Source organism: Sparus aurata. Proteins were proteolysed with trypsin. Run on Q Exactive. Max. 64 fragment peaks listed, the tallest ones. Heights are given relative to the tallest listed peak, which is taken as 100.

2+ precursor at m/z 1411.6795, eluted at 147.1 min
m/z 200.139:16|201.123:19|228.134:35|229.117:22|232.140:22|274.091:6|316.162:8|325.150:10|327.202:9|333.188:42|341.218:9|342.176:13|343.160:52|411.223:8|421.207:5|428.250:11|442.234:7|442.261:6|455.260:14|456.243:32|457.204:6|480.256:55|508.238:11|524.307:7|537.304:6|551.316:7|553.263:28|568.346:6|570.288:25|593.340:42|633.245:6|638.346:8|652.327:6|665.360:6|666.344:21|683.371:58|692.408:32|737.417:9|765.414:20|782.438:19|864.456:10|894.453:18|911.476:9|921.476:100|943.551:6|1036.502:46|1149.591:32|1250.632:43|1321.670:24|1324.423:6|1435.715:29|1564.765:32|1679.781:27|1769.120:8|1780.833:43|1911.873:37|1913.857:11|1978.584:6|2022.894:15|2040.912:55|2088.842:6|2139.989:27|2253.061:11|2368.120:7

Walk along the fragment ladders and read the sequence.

The precursor has m/z 1411.6795 and charge 2+, which gives a neutral mass of 2821.344 Da.

Take water plus a proton (19.018) as the start and read the y series from the C-terminus:
y2 232.140: +213.122 = a gap consistent with G + R, or N + V
y3 333.188: +101.048 = T
y4 480.256: +147.068 = F
y5 593.340: +113.084 = L/I
y6 692.408: +99.068 = V
y8 864.456: +172.048 = a gap consistent with D + G
y9 921.476: +57.020 = G
y10 1036.502: +115.026 = D
y11 1149.591: +113.089 = L/I
y12 1250.632: +101.041 = T
y13 1321.670: +71.038 = A
y14 1435.715: +114.045 = N
y15 1564.765: +129.050 = E
y16 1679.781: +115.016 = D
y17 1780.833: +101.052 = T
y18 1911.873: +131.040 = M
y19 2040.912: +129.039 = E
y20 2139.989: +99.077 = V
y21 2253.061: +113.072 = L/I
Intact peptide (MH+) less the final y ion: 569.29 = a gap (residues unknown)

b ions: N-terminus first, starting mass one proton (1.007):
b2 229.117: +228.110 = a gap consistent with D + L/I, or E + V, or M + P
b3 343.160: +114.043 = N
b4 456.243: +113.083 = L/I
b5 570.288: +114.045 = N
b6 683.371: +113.083 = L/I
b7 782.438: +99.067 = V
b8 911.476: +129.038 = E

The steps fix <gap 228.110>NLNLVEMTDENATLDG<gap 172.048>VLFT<gap 213.122>, where a mass stands for residues that they leave open. L stands for leucine or isoleucine, which have the same mass.

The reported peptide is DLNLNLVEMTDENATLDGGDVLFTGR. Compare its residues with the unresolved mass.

The gap of 228.110 is DL, calculated 228.111.
The gap of 172.048 is GD, calculated 172.048.
The gap of 213.122 is GR, calculated 213.123.
Whole peptide: calculated 2821.344 Da, measured 2821.344.

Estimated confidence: 99%
Annotated peaks: 921.48 = y9; 683.37 = b6; 480.26 = y4; 2040.91 = y19; 343.16 = b3; 1036.50 = y10; 1250.63 = y12; 1780.83 = y17; 333.19 = y3; 593.34 = y5; 1911.87 = y18; 228.13 = internal-LN; 692.41 = y6; 1149.59 = y11; 456.24 = b4; 1564.77 = y15; 1435.72 = y14; 553.26 = b5-NH3; 1679.78 = y16; 2139.99 = y20; 570.29 = b5; 1321.67 = y13; 229.12 = b2; 232.14 = y2; 666.34 = b6-NH3; 765.41 = b7-NH3; 201.12 = a2; 782.44 = b7; 894.45 = b8-NH3; 200.14 = internal-LN-CO; 2022.89 = y19-H2O; 455.26 = internal-LNLN; 342.18 = internal-NLN; 2253.06 = y21; 428.25 = a4; 864.46 = y8; 325.15 = b3-H2O; 341.22 = internal-LNL; 327.20 = internal-NLV; 911.48 = b8; 316.16 = y3-NH3; 665.36 = b6-H2O